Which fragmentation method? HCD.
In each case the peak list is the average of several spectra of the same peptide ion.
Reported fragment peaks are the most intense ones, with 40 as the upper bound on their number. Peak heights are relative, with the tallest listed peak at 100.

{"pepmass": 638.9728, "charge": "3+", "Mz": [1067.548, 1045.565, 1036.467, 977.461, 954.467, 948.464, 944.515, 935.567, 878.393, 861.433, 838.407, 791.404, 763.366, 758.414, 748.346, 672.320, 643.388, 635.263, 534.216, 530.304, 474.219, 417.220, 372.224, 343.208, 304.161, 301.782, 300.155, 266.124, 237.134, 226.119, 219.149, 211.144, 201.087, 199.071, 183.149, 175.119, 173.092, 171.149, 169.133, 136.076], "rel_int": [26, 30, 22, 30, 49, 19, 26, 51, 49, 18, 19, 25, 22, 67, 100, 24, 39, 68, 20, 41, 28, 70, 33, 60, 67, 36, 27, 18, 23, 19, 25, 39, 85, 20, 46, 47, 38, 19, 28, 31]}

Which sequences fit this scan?
HVTLNGSEESIITDDER - 99%

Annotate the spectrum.
748.346,y6+
635.263,y5+
304.161,y2+
175.119,y1+
237.134,b2+
1036.467,b10-H2O+
534.216,y4+
838.407,b8+
948.464,y8+
861.433,y7+

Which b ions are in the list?
b2 and b8.